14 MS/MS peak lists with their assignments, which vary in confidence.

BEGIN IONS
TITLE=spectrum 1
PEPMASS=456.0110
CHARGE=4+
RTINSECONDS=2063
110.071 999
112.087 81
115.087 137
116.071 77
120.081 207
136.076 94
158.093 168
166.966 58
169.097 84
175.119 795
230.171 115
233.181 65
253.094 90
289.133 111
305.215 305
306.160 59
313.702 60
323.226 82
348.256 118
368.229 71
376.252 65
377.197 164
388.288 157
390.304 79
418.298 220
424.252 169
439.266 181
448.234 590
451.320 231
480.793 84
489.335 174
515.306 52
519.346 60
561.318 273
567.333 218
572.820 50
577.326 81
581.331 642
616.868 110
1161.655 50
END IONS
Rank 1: (tmtpro)-KREELSNVLAAMR
Posterior probability: 60%
Alternative assignments: K(tmtpro)REELSNVLAAMR 35%
Labelled peaks (best match):
| m/z | ion |
|---|---|
| 112.087 | imm(R-NH3) |
| 158.093 | y(1)-NH3 |
| 175.119 | y(1) |
| 289.133 | y(2)-NH3 |
| 305.215 | tag ion |
| 306.160 | y(2) |
| 377.197 | y(3) |
| 424.252 | b(4)++ |
| 448.234 | y(4) |
| 480.793 | b(5)++ |
| 515.306 | b(6)-H2O++ |
| 561.318 | y(5) |
| 572.820 | b(7)-NH3++ |
| 581.331 | b(7)++ |
| 1161.655 | b(7) |

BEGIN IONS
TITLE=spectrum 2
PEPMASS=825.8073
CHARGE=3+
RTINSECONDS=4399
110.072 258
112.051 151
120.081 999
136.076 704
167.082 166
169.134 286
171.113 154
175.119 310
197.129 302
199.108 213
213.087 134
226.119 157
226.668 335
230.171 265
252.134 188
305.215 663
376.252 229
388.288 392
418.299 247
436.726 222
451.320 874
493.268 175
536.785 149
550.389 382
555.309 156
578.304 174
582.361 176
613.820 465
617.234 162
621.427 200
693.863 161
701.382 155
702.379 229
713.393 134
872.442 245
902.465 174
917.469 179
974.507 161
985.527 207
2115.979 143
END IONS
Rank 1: (tmtpro)-D(-h2o)IGEGNLSTAAAAALAAAAVK(tmtpro)
Posterior probability: 30%
Alternative assignments: (tmtpro)-DIGE(-h2o)GNLSTAAAAALAAAAVK(tmtpro) 10%; another sequence or form 60%
Labelled peaks (best match):
| m/z | ion |
|---|---|
| 305.215 | tag ion |
| 451.320 | y(1) |
| 550.389 | y(2) |
| 621.427 | y(3) |
| 701.382 | b(4) |
| 872.442 | b(6) |
| 985.527 | b(7) |

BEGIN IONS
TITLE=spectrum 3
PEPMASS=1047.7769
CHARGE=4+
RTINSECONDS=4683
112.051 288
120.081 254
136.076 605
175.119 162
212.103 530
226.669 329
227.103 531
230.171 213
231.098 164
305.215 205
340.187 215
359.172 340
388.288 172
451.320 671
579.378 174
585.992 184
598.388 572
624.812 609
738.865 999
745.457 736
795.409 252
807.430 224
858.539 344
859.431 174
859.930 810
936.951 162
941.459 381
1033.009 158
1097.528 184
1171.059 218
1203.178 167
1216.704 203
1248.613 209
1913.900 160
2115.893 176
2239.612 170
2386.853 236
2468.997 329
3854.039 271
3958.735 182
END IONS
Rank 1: (tmtpro)-SRGSDSPAADVEIEYVTEEPEIYEPNFIFFK(tmtpro) selected as M+1
Posterior probability: 90%
Alternative assignments: none in contention
Chemical formula: C179[13C]14H286N38[15N]4O61
Labelled peaks:
| m/z | ion |
|---|---|
| 120.081 | imm(F) |
| 136.076 | imm(Y) |
| 212.103 | internal PN |
| 227.103 | internal EP |
| 231.098 | internal TE |
| 305.215 | tag ion |
| 340.187 | internal PEI |
| 359.172 | internal PNF |
| 451.320 | y(1) |
| 598.388 | y(2) |
| 624.812 | b(10)++ |
| 738.865 | b(12)++ |
| 745.457 | y(3) |
| 795.409 | b(13)++ |
| 807.430 | b(5) |
| 858.539 | y(4) |
| 859.930 | b(14)++ |
| 941.459 | b(15)++ |
| 1033.009 | b(17)-NH3++ |
| 1097.528 | b(18)-NH3++ |
| 1216.704 | y(7) |
| 1248.613 | b(10) |

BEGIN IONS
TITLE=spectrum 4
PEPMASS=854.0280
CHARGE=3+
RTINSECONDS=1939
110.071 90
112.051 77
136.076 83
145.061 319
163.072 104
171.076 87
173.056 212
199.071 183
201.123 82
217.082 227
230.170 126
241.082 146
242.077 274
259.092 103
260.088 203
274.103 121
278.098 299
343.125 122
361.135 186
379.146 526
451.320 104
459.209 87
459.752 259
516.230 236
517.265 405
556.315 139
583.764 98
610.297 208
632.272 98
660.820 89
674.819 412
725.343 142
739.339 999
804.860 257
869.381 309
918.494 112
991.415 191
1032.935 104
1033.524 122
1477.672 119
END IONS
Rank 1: (tmtpro)-RSGPTDDGEEEMEEDTVTN(deam)GS
Posterior probability: 90%
Alternative assignments: none in contention
Chemical formula: C94[13C]7H159N25[15N]2O48S
Labelled peaks:
| m/z | ion |
|---|---|
| 145.061 | y(2)-H2O |
| 163.072 | y(2) |
| 173.056 | internal DG |
| 199.071 | internal TD-H2O |
| 201.123 | internal TV |
| 217.082 | internal TD |
| 241.082 | internal EE-H2O |
| 259.092 | internal EE |
| 260.088 | y(3)-H2O |
| 274.103 | internal TN(deam)G |
| 278.098 | y(3) |
| 361.135 | y(4)-H2O |
| 379.146 | y(4) |
| 459.752 | b(6)++ |
| 517.265 | b(7)++ |
| 610.297 | b(9)++ |
| 674.819 | b(10)++ |
| 739.339 | b(11)++ |
| 804.860 | b(12)++ |
| 869.381 | b(13)++ |
| 918.494 | b(6) |
| 991.415 | b(15)++ |
| 1032.935 | b(16)-H2O++ |
| 1033.524 | b(7) |
| 1477.672 | b(11) |

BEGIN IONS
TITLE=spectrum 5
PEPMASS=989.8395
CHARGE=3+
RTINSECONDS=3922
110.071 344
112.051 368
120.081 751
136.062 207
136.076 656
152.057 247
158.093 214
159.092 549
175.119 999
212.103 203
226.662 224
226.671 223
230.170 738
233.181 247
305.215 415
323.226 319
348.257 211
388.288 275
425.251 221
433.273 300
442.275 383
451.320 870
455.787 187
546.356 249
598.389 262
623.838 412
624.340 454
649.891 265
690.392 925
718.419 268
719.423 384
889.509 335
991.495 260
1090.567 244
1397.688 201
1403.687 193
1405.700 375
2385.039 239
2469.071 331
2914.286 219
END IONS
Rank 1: (tmtpro)-GALQGSAWQVSSEDVRWDTFPLGR selected as M+1
Posterior probability: 85%
Alternative assignments: another sequence or form 15%
Chemical formula: C126[13C]7H201N35[15N]2O40
Labelled peaks:
| m/z | ion |
|---|---|
| 120.081 | imm(F) |
| 158.093 | y(1)-NH3 |
| 159.092 | imm(W) |
| 175.119 | y(1) |
| 305.215 | tag ion |
| 425.251 | y(4)-NH3 |
| 433.273 | b(2) |
| 442.275 | y(4) |
| 546.356 | b(3) |
| 623.838 | y(10)++ |
| 624.340 | y(10)++ 13C |
| 690.392 | y(6) |
| 889.509 | b(7) |
| 991.495 | y(8) |

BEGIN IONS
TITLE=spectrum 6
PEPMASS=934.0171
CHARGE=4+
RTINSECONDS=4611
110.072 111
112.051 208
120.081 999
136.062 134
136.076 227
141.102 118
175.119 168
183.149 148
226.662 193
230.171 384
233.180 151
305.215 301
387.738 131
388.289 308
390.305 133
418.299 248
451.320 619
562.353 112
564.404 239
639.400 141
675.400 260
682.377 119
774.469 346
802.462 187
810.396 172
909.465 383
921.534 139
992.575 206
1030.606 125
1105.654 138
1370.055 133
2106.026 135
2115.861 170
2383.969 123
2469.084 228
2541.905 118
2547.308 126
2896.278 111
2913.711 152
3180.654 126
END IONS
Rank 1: (tmtpro)-IEQVFALQNATGDGK(tmtpro)FIDQFVYSTK(tmtpro) selected as M+1
Posterior probability: 80%
Alternative assignments: (tmtpro)-IEQVFALQN(deam)ATGDGK(tmtpro)FIDQFVYSTK(tmtpro) 5%; another sequence or form 15%
Labelled peaks (best match):
| m/z | ion |
|---|---|
| 120.081 | imm(F) |
| 136.076 | imm(Y) |
| 305.215 | tag ion |
| 390.305 | a(1) |
| 418.299 | b(1) |
| 451.320 | y(1) |
| 639.400 | y(3) |
| 675.400 | b(3) |
| 774.469 | b(4) |
| 802.462 | y(4) |
| 921.534 | b(5) |
| 992.575 | b(6) |
| 1105.654 | b(7) |

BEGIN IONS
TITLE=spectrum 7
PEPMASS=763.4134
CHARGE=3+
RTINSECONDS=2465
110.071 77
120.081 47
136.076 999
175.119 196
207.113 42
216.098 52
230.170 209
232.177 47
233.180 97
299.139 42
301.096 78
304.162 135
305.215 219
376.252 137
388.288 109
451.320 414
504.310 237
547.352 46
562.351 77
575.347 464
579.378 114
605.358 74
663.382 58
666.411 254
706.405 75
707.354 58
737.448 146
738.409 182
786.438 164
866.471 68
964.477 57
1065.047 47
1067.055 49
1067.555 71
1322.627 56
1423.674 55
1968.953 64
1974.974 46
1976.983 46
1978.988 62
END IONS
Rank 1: (tmtpro)-QK(tmtpro)TGTAEMSSILEER
Posterior probability: 85%
Alternative assignments: another sequence or form 15%
Chemical formula: C84[13C]14H168N22[15N]4O33S
Labelled peaks:
| m/z | ion |
|---|---|
| 175.119 | y(1) |
| 304.162 | y(2) |
| 305.215 | tag ion |
| 964.477 | y(8) |
| 1322.627 | y(12) |
| 1423.674 | y(13) |

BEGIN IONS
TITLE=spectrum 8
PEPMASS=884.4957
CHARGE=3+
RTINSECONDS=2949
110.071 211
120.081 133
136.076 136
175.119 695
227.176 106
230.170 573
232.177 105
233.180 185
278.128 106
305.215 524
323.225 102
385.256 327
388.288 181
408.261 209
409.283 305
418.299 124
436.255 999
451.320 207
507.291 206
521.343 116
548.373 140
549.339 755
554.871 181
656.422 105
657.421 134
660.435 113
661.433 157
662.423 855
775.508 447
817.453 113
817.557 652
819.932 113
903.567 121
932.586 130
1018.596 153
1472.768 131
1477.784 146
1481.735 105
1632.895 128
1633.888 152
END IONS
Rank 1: (tmtpro)-MILIQDGSQN(deam)TNVDK(tmtpro)PLR
Posterior probability: 40%
Alternative assignments: (tmtpro)-MILIQDGSQNTNVDK(tmtpro)PLR selected as M+1 25%; (tmtpro)-MILIQDGSQNTN(deam)VDK(tmtpro)PLR 20%; (tmtpro)-MILIQDGSQ(deam)NTNVDK(tmtpro)PLR 15%
Labelled peaks (best match):
| m/z | ion |
|---|---|
| 175.119 | y(1) |
| 227.176 | internal IL |
| 305.215 | tag ion |
| 385.256 | y(3) |
| 408.261 | a(1) |
| 409.283 | y(4)++ |
| 436.255 | b(1) |
| 521.343 | a(2) |
| 549.339 | b(2) |
| 662.423 | b(3) |
| 775.508 | b(4) |
| 817.453 | y(12)++ |
| 817.557 | y(4) |
| 903.567 | b(5) |
| 932.586 | y(5) |
| 1018.596 | b(6) |
| 1633.888 | y(12) |

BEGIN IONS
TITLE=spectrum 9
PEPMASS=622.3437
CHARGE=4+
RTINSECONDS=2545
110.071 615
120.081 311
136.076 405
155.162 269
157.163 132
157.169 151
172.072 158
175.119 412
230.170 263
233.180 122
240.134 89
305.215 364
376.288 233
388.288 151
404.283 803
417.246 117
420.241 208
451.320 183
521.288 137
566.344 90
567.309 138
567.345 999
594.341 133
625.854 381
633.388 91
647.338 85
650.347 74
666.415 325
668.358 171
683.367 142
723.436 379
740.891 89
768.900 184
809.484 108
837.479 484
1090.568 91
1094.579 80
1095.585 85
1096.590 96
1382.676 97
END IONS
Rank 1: (tmtpro)-VYVGNLGNN(deam)GNK(tmtpro)TELER
Posterior probability: 98%
Alternative assignments: none in contention
Chemical formula: C95[13C]14H178N26[15N]4O35
Labelled peaks:
| m/z | ion |
|---|---|
| 136.076 | imm(Y) |
| 172.072 | internal GN |
| 175.119 | y(1) |
| 305.215 | tag ion |
| 376.288 | a(1) |
| 404.283 | b(1) |
| 417.246 | y(3) |
| 567.345 | b(2) |
| 625.854 | y(8)++ |
| 647.338 | y(5) |
| 666.415 | b(3) |
| 683.367 | y(9)++ |
| 723.436 | b(4) |
| 768.900 | y(11)++ |
| 809.484 | a(5) |
| 837.479 | b(5) |

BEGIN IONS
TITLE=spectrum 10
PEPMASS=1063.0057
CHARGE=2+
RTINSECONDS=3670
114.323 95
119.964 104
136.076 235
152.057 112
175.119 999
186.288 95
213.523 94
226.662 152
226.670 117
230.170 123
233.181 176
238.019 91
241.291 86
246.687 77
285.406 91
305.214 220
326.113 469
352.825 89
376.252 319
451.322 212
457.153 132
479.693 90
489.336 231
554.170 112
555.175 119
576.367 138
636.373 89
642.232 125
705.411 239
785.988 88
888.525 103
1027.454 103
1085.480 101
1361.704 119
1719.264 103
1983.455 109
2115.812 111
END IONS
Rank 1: (tmtpro)-AISEPNFSVAYANMC(triox)R
Posterior probability: 90%
Alternative assignments: none in contention
Chemical formula: C84[13C]7H142N22[15N]2O30S2
Labelled peaks:
| m/z | ion |
|---|---|
| 136.076 | imm(Y) |
| 175.119 | y(1) |
| 305.214 | tag ion |
| 326.113 | y(2) |
| 376.252 | b(1) |
| 457.153 | y(3) |
| 479.693 | y(8)-NH3++ |
| 489.336 | b(2) |
| 554.170 | y(4)-NH3 |
| 576.367 | b(3) |
| 642.232 | y(5) |
| 705.411 | b(4) |

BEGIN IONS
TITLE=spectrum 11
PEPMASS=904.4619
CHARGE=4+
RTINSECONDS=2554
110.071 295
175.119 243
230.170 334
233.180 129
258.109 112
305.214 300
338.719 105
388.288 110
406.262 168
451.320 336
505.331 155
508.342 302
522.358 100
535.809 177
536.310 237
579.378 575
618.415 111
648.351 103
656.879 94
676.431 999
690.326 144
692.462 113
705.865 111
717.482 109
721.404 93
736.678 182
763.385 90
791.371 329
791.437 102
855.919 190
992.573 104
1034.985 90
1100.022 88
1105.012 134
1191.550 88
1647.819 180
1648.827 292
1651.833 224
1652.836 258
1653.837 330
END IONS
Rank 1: (tmtpro)-GRGGPPGQFHDNAN(deam)GGQNGTVQEIMIPAGK(tmtpro) selected as M+1
Posterior probability: 30%
Alternative assignments: (tmtpro)-GRGGPPGQFHDN(deam)ANGGQNGTVQEIMIPAGK(tmtpro) selected as M+1 30%; another sequence or form 40%
Labelled peaks (best match):
| m/z | ion |
|---|---|
| 110.071 | imm(H) |
| 305.214 | tag ion |
| 338.719 | y(4)++ |
| 451.320 | y(1) |
| 508.342 | y(2) |
| 579.378 | y(3) |
| 648.351 | b(10)++ |
| 676.431 | y(4) |
| 705.865 | b(11)++ |
| 855.919 | b(14)++ |

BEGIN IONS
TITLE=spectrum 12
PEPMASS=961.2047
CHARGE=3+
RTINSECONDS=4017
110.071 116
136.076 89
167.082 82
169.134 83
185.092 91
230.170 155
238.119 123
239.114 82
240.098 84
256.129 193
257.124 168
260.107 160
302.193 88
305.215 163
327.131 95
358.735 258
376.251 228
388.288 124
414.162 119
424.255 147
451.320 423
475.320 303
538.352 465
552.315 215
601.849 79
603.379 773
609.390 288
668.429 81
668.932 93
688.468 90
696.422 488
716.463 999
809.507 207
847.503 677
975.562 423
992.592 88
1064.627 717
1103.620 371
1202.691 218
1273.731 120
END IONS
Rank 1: (tmtpro)-AVQLMQQVASN(deam)GATLPSALSASK(tmtpro)
Posterior probability: 55%
Alternative assignments: (tmtpro)-AVQLMQQVASNGATLPSALSASK(tmtpro) selected as M+1 30%
Labelled peaks (best match):
| m/z | ion |
|---|---|
| 167.082 | internal PS-H2O |
| 185.092 | internal PS |
| 238.119 | internal PSA-H2O |
| 256.129 | internal PSA |
| 257.124 | internal QQ |
| 260.107 | internal MQ |
| 305.215 | tag ion |
| 376.251 | b(1) |
| 451.320 | y(1) |
| 475.320 | b(2) |
| 538.352 | y(2) |
| 603.379 | b(3) |
| 609.390 | y(3) |
| 688.468 | a(4) |
| 696.422 | y(4) |
| 716.463 | b(4) |
| 809.507 | y(5) |
| 847.503 | b(5) |
| 975.562 | b(6) |
| 1064.627 | y(8) |
| 1103.620 | b(7) |
| 1202.691 | b(8) |
| 1273.731 | b(9) |

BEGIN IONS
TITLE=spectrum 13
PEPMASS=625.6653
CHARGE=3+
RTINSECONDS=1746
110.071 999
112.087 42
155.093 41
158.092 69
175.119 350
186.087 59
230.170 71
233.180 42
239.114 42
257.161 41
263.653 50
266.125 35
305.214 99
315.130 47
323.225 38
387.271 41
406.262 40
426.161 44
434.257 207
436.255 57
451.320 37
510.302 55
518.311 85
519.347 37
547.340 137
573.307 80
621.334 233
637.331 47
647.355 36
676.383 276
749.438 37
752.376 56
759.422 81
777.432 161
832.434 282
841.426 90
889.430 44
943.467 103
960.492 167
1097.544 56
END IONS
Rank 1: (tmtpro)-EIETHQGQEMLVR selected as M+1
Posterior probability: 99%
Alternative assignments: none in contention
Chemical formula: C73[13C]7H133N21[15N]2O26S
Labelled peaks:
| m/z | ion |
|---|---|
| 110.071 | imm(H) |
| 112.087 | imm(R-NH3) |
| 158.092 | y(1)-NH3 |
| 175.119 | y(1) |
| 186.087 | internal QG |
| 239.114 | internal TH |
| 257.161 | y(2)-NH3 |
| 266.125 | internal HQ |
| 305.214 | tag ion |
| 315.130 | internal GQE |
| 387.271 | y(3) |
| 406.262 | a(1) |
| 434.257 | b(1) |
| 518.311 | y(4) |
| 519.347 | a(2) |
| 547.340 | b(2) |
| 647.355 | y(5) |
| 676.383 | b(3) |
| 749.438 | a(4) |
| 759.422 | b(4)-H2O |
| 777.432 | b(4) |
| 832.434 | y(7) |
| 841.426 | b(12)-H2O++ |
| 943.467 | y(8)-NH3 |
| 960.492 | y(8) |
| 1097.544 | y(9) |

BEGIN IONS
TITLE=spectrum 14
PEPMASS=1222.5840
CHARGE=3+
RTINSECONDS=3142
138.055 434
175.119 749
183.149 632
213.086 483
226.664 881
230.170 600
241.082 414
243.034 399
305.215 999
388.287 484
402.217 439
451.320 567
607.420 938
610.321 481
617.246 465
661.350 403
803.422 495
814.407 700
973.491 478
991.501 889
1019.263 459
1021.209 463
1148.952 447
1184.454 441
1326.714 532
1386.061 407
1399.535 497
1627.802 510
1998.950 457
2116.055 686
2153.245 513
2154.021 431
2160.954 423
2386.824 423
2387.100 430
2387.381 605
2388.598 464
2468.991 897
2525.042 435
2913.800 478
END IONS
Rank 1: (tmtpro)-M(ox)SAQESTPIMN(deam)GVTGPDGEDYSPWADRK(tmtpro) selected as M+1
Posterior probability: 50%
Alternative assignments: (tmtpro)-M(ox)SAQESTPIMNGVTGPDGEDYSPWADRK(tmtpro) selected as M+2 5%; another sequence or form 45%
Labelled peaks (best match):
| m/z | ion |
|---|---|
| 305.215 | tag ion |
| 451.320 | y(1) |
| 607.420 | y(2) |
| 610.321 | b(3) |
| 803.422 | b(5)-CH4SO |
| 814.407 | y(11)++ |
| 991.501 | b(7)-CH4SO |
| 1326.714 | y(8) |
| 1627.802 | y(11) |
| 2154.021 | y(17) |

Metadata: Origin (species): Homo sapiens. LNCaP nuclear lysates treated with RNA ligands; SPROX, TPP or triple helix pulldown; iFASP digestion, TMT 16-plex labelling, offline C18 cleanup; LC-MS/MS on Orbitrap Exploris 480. Sample conditions: strain: LNCaP; material: nuclear lysate. The proteins were cleaved with trypsin. Instrument: Orbitrap Exploris 480, HCD.